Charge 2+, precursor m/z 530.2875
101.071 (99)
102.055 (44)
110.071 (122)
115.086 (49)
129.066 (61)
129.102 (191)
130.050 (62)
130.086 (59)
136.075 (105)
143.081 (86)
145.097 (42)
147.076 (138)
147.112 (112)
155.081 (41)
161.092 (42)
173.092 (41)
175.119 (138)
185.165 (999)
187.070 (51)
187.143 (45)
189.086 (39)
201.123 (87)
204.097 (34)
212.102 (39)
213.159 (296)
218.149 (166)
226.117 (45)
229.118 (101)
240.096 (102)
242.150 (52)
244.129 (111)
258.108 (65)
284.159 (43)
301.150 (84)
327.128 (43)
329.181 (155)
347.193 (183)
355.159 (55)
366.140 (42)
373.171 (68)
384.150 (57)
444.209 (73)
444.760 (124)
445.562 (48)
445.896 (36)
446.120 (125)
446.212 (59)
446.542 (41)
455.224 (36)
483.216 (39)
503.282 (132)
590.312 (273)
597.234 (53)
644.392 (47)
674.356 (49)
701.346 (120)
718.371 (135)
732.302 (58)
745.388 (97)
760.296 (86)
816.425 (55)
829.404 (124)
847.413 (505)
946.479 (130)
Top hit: LVEQGC(+57.02)VVR
Chance of being right: 0.99
Modifications: carbamidomethylation on C6; Monoisotopic mass: 1058.5543 Da; Mass error: +5.8 ppm; Matched intensity: 42%; Bonds covered: 5 of 8; Measured neutral mass: 1058.560 Da; Order not fixed by the main ion series: G5-V8
Explained peaks:
101.071 (99) = imm Q
102.055 (44) = imm E
110.071 (122) = unassigned
115.086 (49) = unassigned
129.066 (61) = unassigned
129.102 (191) = unassigned
130.050 (62) = unassigned
130.086 (59) = unassigned
136.075 (105) = unassigned
143.081 (86) = unassigned
145.097 (42) = unassigned
147.076 (138) = unassigned
147.112 (112) = unassigned
155.081 (41) = unassigned
161.092 (42) = unassigned
173.092 (41) = unassigned
175.119 (138) = y1
185.165 (999) = a2
187.070 (51) = unassigned
187.143 (45) = unassigned
189.086 (39) = unassigned
201.123 (87) = unassigned
204.097 (34) = unassigned
212.102 (39) = unassigned
213.159 (296) = b2
218.149 (166) = unassigned
226.117 (45) = unassigned
229.118 (101) = unassigned
240.096 (102) = unassigned
242.150 (52) = unassigned
244.129 (111) = unassigned
258.108 (65) = unassigned
284.159 (43) = unassigned
301.150 (84) = unassigned
327.128 (43) = unassigned
329.181 (155) = unassigned
347.193 (183) = unassigned
355.159 (55) = unassigned
366.140 (42) = unassigned
373.171 (68) = unassigned
384.150 (57) = unassigned
444.209 (73) = unassigned
444.760 (124) = unassigned
445.562 (48) = unassigned
445.896 (36) = unassigned
446.120 (125) = unassigned
446.212 (59) = unassigned
446.542 (41) = unassigned
455.224 (36) = unassigned
483.216 (39) = unassigned
503.282 (132) = unassigned
590.312 (273) = y5
597.234 (53) = unassigned
644.392 (47) = unassigned
674.356 (49) = unassigned
701.346 (120) = y6-NH3
718.371 (135) = y6
732.302 (58) = unassigned
745.388 (97) = unassigned
760.296 (86) = unassigned
816.425 (55) = unassigned
829.404 (124) = y7-H2O
847.413 (505) = y7
946.479 (130) = y8

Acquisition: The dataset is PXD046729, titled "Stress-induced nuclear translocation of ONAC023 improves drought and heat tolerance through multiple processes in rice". The sample derives from Oryza sativa. The study asks how the rice NAC transcription factor ONAC023 is moved into the nucleus under drought and heat stress. Anti-FLAG immunoprecipitation followed by mass spectrometry was done on seedlings of a line overexpressing FLAG-tagged ONAC023 and on wild-type seedlings, after drought or heat stress, in two repeats, to find interacting proteins. Sample conditions: strain: Zhonghua 11 (japonica); material: seedlings; extract: anti-FLAG immunoprecipitation, in-gel trypsin digest. MS instrument: LTQ Orbitrap Velos.